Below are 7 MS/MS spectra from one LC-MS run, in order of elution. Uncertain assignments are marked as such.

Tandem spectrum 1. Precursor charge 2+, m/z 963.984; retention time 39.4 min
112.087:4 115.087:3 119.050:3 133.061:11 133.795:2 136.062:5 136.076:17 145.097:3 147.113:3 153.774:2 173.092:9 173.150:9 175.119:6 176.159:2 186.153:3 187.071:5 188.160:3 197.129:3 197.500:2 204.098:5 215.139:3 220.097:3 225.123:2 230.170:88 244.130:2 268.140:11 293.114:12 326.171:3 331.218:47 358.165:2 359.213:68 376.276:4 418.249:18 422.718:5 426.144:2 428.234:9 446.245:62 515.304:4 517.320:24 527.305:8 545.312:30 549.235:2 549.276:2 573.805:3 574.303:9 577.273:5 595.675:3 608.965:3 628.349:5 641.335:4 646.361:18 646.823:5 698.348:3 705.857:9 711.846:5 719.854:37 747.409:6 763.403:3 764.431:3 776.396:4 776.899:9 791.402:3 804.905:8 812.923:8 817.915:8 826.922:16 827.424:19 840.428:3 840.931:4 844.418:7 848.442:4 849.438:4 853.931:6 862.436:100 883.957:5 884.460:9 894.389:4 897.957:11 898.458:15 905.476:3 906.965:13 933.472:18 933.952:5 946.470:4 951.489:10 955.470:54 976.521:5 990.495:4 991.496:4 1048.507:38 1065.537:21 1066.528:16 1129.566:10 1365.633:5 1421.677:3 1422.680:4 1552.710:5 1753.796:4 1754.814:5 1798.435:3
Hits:
#1 [TMT6plex]-ESVTTDAGRYEITAAN - 99%
Monoisotopic mass: 1925.9533 Da
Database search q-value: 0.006
Protein: Titin (Ttn, A2ASS6)
Species: Mus musculus
Peptide ends: one end was not made by the enzyme
Peak identities: 133.061 (y1), 204.098 (y2), 1065.537 (y10), 359.213 (b1), 446.245 (b2), 545.312 (b3), 646.361 (b4), 747.409 (b5), 862.436 (b6), 933.472 (b7), 990.495 (b8), 573.805 (b9++), 719.854 (b11++), 776.396 (b12++), 826.922 (b13++), 897.957 (b15++), 187.071 (y2-NH3), 1048.507 (y10-NH3), 1365.633 (y13-NH3), 428.234 (b2-H2O), 527.305 (b3-H2O), 628.349 (b4-H2O), 844.418 (b6-H2O), 1129.566 (b9-NH3), 646.823 (b10-NH3++), 1421.677 (b11-NH3), 817.915 (b13-H2O++), 853.931 (b14-NH3++), 331.218 (a1), 418.249 (a2), 517.320 (a3), 905.476 (a7), 955.470 (precursor-NH3++), 145.097 (internal TA-CO), 173.092 (internal TA), 197.129 (internal IT-H2O), 215.139 (internal IT), 244.130 (internal TAA), 293.114 (internal YE), 112.087 (immonium R-NH3), 136.076 (immonium Y), 230.170 (tag ion), 827.424 (b13++ iso1), 898.458 (b15++ iso1), 991.496 (b8 iso1), 1422.680 (b11-NH3 iso1)

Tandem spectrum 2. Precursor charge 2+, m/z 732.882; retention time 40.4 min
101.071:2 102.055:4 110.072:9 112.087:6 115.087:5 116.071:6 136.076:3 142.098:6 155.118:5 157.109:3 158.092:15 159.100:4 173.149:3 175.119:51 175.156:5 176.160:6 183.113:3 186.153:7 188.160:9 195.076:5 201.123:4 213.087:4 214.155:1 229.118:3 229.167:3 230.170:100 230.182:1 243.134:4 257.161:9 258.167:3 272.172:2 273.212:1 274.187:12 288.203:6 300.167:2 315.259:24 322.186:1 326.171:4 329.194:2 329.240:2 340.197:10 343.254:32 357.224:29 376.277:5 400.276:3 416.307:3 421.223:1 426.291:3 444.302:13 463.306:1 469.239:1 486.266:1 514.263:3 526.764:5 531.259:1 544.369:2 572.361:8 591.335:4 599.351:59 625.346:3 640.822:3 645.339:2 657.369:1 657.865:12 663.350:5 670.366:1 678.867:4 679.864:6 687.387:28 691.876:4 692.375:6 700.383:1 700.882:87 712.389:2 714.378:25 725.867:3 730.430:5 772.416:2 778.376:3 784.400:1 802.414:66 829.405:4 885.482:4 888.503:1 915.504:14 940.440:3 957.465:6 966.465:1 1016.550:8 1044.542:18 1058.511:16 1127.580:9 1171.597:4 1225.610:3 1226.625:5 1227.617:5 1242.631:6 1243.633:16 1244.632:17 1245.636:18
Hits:
#1 [TMT6plex]-LTQDDLEM[Oxidation]VR - 99%
Monoisotopic mass: 1463.7493 Da
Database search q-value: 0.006
Protein: Titin (Ttn, A2ASS6)
Species: Mus musculus
Peak identities: 175.119 (y1), 274.187 (y2), 421.223 (y3), 663.350 (y5), 778.376 (y6), 343.254 (b1), 444.302 (b2), 572.361 (b3), 687.387 (b4), 802.414 (b5), 915.504 (b6), 1044.542 (b7), 157.109 (y1-H2O), 158.092 (y1-NH3), 257.161 (y2-NH3), 357.224 (y3-CH4SO), 486.266 (y4-CH4SO), 599.351 (y5-CH4SO), 645.339 (y5-H2O), 714.378 (y6-CH4SO), 829.405 (y7-CH4SO), 957.465 (y8-CH4SO), 1058.511 (y9-CH4SO), 426.291 (b2-H2O), 670.366 (b4-NH3), 784.400 (b5-H2O), 1127.580 (b8-CH4SO), 315.259 (a1), 416.307 (a2), 544.369 (a3), 1016.550 (a7), 700.882 (precursor-CH4SO++), 101.071 (immonium Q), 102.055 (immonium E), 112.087 (immonium R-NH3), 230.170 (tag ion)

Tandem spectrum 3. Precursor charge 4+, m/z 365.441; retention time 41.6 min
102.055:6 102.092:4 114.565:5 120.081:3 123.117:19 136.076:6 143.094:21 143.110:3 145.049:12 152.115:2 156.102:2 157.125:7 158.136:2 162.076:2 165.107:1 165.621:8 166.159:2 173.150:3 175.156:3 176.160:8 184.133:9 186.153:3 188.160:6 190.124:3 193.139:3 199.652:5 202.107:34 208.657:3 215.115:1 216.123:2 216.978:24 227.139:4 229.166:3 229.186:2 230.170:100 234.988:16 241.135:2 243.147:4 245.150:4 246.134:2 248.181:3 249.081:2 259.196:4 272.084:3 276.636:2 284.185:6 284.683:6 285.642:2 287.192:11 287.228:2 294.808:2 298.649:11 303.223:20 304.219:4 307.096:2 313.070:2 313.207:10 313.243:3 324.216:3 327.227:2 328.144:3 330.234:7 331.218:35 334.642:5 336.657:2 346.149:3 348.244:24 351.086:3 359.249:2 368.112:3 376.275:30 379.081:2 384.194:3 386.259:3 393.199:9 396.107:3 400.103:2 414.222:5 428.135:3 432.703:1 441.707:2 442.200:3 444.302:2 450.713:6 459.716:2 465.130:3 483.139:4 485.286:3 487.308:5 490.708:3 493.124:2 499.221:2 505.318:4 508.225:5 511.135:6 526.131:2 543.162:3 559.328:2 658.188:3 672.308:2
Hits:
#1 [TMT6plex]-TIDDLEEK[TMT6plex], carrying a calcium ion in place of two protons (+37.947 Da) at an undetermined site - 90%
Protein: Tropomyosin alpha-4 chain (Tpm4, Q6IRU2)
Species: Mus musculus
Peak identities: 376.275 (y1), 505.318 (y2), 672.308 (y3), 336.657 (y3++), 393.199 (y4++), 450.713 (y5++), 508.225 (y6++), 331.218 (b1), 444.302 (b2), 559.328 (b3), 359.249 (y1-NH3), 487.308 (y2-H2O), 328.144 (y3-NH3++), 384.194 (y4-H2O++), 441.707 (y5-H2O++), 442.200 (y5-NH3++), 499.221 (y6-H2O++), 303.223 (a1), 396.107 (internal DLE[Cation:Ca]), 511.135 (internal DDLE[Cation:Ca]), 102.055 (immonium E), 230.170 (tag ion)

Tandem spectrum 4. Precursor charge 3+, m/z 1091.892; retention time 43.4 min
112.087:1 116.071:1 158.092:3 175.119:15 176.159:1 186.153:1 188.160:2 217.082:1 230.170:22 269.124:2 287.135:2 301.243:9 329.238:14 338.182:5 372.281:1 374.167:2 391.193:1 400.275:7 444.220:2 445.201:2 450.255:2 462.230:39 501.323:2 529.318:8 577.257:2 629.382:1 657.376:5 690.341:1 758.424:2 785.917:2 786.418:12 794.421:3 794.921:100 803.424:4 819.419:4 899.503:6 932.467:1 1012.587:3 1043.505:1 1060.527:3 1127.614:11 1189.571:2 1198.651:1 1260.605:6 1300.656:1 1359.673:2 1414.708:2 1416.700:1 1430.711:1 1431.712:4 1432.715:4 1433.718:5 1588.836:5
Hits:
#1 [TMT6plex]-QVEAELIDK[Succinyl]LDSM[Oxidation]VSEGK[TMT6plex]GDESYR picked at isotope +1 - 40%
#2 another sequence or form - 60%
Peak identities: 175.119 (y1), 338.182 (y2), 657.376 (b4), 786.418 (b5), 899.503 (b6), 1012.587 (b7), 1127.614 (b8), 158.092 (y1-NH3), 629.382 (a4), 758.424 (a5), 112.087 (immonium R-NH3), 230.170 (tag ion)

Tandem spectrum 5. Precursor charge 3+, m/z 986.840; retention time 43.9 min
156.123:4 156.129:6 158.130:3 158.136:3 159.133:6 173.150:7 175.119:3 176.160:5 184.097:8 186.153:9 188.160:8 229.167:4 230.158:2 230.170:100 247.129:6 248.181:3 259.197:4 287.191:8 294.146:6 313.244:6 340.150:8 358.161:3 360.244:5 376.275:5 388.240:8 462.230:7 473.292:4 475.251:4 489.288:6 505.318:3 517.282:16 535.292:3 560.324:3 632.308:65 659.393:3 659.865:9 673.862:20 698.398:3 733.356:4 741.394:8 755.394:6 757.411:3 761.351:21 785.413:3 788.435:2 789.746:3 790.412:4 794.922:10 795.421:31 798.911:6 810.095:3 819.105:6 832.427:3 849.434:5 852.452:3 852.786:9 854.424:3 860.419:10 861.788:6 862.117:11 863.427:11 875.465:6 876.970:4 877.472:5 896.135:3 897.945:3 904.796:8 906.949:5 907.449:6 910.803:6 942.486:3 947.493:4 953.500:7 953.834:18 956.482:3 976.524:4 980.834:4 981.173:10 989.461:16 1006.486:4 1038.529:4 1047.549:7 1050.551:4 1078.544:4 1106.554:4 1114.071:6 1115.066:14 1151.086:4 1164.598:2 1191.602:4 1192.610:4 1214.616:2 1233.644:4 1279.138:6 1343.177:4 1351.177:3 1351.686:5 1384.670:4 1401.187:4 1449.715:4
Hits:
#1 [TMT6plex]-GTEDEVEK[TMT6plex]YSESVK[Succinyl]DAQEK[TMT6plex] - 80%
#2 another sequence or form - 20%
Peak identities: 376.275 (y1), 505.318 (y2), 1047.549 (y6), 1233.644 (y8), 1449.715 (y10), 287.191 (b1), 388.240 (b2), 517.282 (b3), 632.308 (b4), 761.351 (b5), 860.419 (b6), 989.461 (b7), 673.862 (b8++), 755.394 (b9++), 798.911 (b10++), 863.427 (b11++), 906.949 (b12++), 956.482 (b13++), 976.524 (y12-H2O++), 854.424 (b11-H2O++), 897.945 (b12-H2O++), 259.197 (a1), 360.244 (a2), 489.288 (a3), 733.356 (a5), 832.427 (a6), 980.834 (precursor-H2O+++), 340.150 (internal EVE-H2O), 358.161 (internal EVE), 230.170 (tag ion), 907.449 (b12++ iso1), 981.173 (precursor-H2O+++ iso1)

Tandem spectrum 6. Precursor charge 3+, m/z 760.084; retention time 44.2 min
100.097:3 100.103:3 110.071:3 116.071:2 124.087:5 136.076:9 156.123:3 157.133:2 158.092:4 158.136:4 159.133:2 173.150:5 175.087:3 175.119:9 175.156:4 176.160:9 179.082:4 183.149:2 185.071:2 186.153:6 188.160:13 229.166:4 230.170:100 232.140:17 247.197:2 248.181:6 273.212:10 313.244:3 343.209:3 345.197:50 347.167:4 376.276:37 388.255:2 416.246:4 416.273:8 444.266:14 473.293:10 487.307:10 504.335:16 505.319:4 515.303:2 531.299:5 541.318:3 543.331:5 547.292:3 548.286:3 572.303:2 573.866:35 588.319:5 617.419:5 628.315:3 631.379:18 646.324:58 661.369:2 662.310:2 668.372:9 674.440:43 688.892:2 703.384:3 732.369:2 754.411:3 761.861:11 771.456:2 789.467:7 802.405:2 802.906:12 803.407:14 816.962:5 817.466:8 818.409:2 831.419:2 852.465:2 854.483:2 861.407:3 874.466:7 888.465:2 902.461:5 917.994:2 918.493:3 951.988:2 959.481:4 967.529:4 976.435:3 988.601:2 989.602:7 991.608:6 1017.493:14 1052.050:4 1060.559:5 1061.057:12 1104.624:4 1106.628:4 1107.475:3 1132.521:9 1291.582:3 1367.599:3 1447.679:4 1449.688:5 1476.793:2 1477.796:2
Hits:
#1 [TMT6plex]-DVSDIE[Methyl]DDK[TMT6plex]DGIQK[TMT6plex] - 85%
#2 another sequence or form - 15%
Monoisotopic mass: 2277.2309 Da
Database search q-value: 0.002
Protein: Hexokinase-2 (Hk2, O08528)
Species: Mus musculus
Peak identities: 376.276 (y1), 504.335 (y2), 617.419 (y3), 674.440 (y4), 789.467 (y5), 573.866 (y6++), 631.379 (y7++), 688.892 (y8++), 816.962 (y10++), 917.994 (y12++), 967.529 (y13++), 345.197 (b1), 444.266 (b2), 531.299 (b3), 646.324 (b4), 902.461 (b6), 1017.493 (b7), 1132.521 (b8), 802.906 (b10++), 831.419 (b11++), 951.988 (b13++), 487.307 (y2-NH3), 771.456 (y5-H2O), 628.315 (b4-H2O), 416.273 (a2), 874.466 (a6), 754.411 (precursor-NH3+++), 473.293 (internal DK[TMT6plex]), 588.319 (internal DDK[TMT6plex]), 230.170 (tag ion), 803.407 (b10++ iso1), 817.466 (y10++ iso1), 918.493 (y12++ iso1)

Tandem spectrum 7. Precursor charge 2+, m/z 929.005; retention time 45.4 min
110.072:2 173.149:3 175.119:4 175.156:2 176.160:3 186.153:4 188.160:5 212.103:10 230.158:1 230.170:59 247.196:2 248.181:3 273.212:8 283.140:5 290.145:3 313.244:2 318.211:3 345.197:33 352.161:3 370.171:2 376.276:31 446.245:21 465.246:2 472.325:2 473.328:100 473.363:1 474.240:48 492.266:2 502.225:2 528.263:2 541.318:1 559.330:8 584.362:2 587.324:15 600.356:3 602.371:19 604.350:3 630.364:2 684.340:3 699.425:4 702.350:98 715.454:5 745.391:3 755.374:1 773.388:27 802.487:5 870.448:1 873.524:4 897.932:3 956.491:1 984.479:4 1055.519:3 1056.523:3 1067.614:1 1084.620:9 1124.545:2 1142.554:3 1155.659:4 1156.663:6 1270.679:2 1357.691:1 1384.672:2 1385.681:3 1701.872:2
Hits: no reliable match

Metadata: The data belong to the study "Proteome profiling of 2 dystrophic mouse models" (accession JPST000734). Species: Mus musculus. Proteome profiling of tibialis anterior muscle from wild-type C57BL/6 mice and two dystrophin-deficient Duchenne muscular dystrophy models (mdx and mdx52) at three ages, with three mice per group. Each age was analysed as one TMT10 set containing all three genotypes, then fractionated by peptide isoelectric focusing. Experimental condition: strain: C57BL/6 background; material: tibialis anterior muscle; health: mixed: healthy and Duchenne muscular dystrophy models; time: 16 weeks of age; multiplexed genotypes: wild type, mdx, mdx52 (3 mice each); fraction: IEF fraction 15. Digestion enzyme: trypsin. The peptide ions were fragmented by HCD; the mass spectrometer was Q Exactive.